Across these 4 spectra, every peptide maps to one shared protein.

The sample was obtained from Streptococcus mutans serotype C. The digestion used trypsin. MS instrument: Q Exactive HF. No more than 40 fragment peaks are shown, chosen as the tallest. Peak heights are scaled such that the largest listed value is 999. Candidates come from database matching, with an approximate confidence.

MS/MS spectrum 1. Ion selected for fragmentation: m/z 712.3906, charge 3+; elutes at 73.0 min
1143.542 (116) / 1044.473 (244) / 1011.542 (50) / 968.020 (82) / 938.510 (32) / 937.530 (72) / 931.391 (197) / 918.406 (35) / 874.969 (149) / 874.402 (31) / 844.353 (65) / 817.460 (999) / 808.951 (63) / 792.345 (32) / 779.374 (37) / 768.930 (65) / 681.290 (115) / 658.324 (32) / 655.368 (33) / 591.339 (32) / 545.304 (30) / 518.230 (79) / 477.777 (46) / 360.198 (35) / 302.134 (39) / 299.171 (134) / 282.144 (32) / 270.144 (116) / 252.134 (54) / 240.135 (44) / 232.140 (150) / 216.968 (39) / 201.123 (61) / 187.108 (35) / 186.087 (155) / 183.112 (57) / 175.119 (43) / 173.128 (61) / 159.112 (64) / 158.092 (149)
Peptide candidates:
1) LSSVDPNLQNIPVRLEQGR, probability 99%
What each peak is: {"y1-17": 158.092, "int. SV-28": 159.112, "a2": 173.128, "y1": 175.119, "b2-18": 183.112, "int. QG": 186.087, "int. SV": 187.108, "b2": 201.123, "y2": 232.140, "b3-18": 270.144, "int. SVD": 302.134, "y3": 360.198, "y8^2+": 477.777, "y10^2+": 591.339, "y11^2+": 655.368, "y13^2+": 768.930, "y14-17^2+": 808.951, "y14^2+": 817.460, "y15^2+": 874.969, "y17^2+": 968.020, "y18^2+": 1011.542}

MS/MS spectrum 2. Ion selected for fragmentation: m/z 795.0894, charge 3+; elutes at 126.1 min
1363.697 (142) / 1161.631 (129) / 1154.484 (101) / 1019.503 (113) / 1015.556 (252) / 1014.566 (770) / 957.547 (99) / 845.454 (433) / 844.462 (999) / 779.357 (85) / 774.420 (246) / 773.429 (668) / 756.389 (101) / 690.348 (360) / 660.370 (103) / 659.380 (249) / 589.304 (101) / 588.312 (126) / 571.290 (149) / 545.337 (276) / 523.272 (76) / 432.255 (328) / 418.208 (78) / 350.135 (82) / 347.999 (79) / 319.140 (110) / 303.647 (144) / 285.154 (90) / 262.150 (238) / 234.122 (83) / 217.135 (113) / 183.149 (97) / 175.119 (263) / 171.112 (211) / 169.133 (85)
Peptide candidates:
1) AVNFGVVYGISDFGLANNLGISR, probability 90%
What each peak is: {"b2": 171.112, "y1": 175.119, "y2": 262.150, "b3": 285.154, "int. NFG": 319.140, "int. SDF": 350.135, "int. VNFG": 418.208, "y4": 432.255, "y5": 545.337, "b6-17": 571.290, "b6": 588.312, "y6": 659.380, "y7-17": 756.389, "y7": 773.429, "y8": 844.462, "y9": 957.547, "y10": 1014.566, "y11": 1161.631, "y13": 1363.697}

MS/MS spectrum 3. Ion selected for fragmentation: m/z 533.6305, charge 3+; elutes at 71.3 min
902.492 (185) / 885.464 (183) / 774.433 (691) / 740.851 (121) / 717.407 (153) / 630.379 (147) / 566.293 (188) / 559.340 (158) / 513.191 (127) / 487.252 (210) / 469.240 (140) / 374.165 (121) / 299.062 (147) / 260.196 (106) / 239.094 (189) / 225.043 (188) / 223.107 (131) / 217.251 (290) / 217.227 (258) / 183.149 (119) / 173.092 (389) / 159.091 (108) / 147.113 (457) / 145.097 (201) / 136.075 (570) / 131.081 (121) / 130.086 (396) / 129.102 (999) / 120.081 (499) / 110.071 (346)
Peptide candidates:
1) TAINSPIQGSAADILK, probability 99%
What each peak is: {"y1-18": 129.102, "y1-17": 130.086, "a2": 145.097, "y1": 147.113, "b2": 173.092, "y2": 260.196, "b5-18": 469.240, "b5": 487.252, "y5": 559.340, "b6-18": 566.293, "y6": 630.379, "y7": 717.407, "y8": 774.433, "y9-17": 885.464, "y9": 902.492}

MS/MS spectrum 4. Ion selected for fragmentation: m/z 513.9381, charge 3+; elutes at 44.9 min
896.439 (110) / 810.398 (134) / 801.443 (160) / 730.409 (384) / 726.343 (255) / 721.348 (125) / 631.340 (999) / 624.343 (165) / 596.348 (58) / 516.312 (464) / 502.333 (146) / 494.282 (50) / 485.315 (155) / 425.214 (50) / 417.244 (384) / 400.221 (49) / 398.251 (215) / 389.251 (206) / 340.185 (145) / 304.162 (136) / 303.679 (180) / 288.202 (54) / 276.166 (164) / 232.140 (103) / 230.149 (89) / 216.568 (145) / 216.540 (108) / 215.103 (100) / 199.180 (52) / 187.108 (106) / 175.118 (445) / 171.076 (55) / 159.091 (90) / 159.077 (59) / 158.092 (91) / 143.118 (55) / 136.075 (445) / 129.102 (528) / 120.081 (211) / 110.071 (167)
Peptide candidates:
1) TKTGYSTAVDVLER, probability 98%
What each peak is: {"Y immonium": 136.075, "y1-17": 158.092, "int. TG": 159.077, "y1": 175.118, "int. VD-28": 187.108, "int. VD": 215.103, "b2": 230.149, "y2": 304.162, "y3-17": 400.221, "y3": 417.244, "y4": 516.312, "y5": 631.340, "b7-18": 721.348, "y6": 730.409, "y7": 801.443, "b8": 810.398}

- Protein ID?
  DNA polymerase I (polA, A0AAX1K1A8).

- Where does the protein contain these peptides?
  TKTGYSTAVDVLER (552-565), LSSVDPNLQNIPVRLEQGR (617-635), AVNFGVVYGISDFGLANNLGISR (709-731), TAINSPIQGSAADILK (792-807).

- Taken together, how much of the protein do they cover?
  A total of 72 of 878 residues (8%).